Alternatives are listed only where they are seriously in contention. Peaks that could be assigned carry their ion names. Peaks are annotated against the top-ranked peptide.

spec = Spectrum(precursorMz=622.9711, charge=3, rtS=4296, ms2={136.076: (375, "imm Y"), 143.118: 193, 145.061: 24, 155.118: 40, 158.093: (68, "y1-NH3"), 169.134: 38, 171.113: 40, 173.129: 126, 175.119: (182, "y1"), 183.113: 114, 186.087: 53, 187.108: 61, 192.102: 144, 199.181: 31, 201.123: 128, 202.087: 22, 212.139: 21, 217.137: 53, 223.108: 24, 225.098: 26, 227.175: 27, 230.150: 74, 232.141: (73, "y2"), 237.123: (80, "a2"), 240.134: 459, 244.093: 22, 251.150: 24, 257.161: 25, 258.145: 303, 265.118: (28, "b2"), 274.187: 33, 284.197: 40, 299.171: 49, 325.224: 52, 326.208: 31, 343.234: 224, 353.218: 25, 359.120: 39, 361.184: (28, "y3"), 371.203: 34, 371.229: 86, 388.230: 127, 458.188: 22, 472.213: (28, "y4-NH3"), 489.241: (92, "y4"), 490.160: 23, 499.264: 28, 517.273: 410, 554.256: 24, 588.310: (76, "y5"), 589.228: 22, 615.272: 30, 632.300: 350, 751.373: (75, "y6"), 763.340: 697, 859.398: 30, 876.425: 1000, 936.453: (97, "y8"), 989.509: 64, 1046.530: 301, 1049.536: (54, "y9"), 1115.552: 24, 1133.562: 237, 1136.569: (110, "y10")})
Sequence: YTTDLHSLGQYVQEGR (confidence 99%)
Mods: none
Chemical formula: C81H123N23O28
Monoisotopic mass: 1865.8908 Da
Explained intensity: 18%
Bonds covered: 10 of 15
Neutral mass: 1865.891 Da
Order taken from the database: Y1-T2, T3-H6, G9-Q10

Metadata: The sample comes from Staphylococcus aureus. Experimental condition: strain: SA191REV (sequence type 239); material: cells; medium: LB. The digesting enzyme was trypsin. The instrument in this experiment was Q Exactive HF.